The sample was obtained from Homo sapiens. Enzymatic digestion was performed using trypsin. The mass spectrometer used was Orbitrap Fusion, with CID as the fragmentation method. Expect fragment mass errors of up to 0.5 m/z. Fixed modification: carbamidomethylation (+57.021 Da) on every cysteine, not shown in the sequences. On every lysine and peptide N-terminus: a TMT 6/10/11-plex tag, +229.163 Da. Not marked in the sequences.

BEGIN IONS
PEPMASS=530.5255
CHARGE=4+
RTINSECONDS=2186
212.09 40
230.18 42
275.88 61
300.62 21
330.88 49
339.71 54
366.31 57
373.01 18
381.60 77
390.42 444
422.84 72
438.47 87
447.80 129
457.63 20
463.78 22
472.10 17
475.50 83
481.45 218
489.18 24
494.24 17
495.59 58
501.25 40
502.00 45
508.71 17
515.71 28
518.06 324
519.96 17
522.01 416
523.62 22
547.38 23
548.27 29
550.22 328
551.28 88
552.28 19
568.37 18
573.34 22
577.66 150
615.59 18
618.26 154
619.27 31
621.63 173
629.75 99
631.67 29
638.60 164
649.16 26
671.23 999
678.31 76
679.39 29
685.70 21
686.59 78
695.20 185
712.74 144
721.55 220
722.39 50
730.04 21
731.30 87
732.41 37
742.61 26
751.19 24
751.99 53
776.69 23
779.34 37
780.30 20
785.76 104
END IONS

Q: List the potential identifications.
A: DGSELILHFVTQCNTR
Posterior probability: 99%
Competing matches: none

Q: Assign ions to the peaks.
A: b(10)^2 (671.23), y(6)^2 or y(3) (390.42), y(4) (550.22), b(11)^2 (721.55), y(11)^2 (695.20), b(9)^2 (621.63), y(10)^2 (638.60), b(4) (618.26), b(12)^2 (785.76), y(10)-17^2 or y(10)-18^2 (629.75), y(4) iso1 (551.28), b(5) (731.30), y(5) (678.31), b(5) iso1 (732.41), y(6) (779.34), b(4) iso1 (619.27), y(5) iso1 (679.39), b(3) (489.18), y(6) iso1 (780.30)

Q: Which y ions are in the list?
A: y4, y5, y6, y10 and y11.

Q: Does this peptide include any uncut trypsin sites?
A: There are none.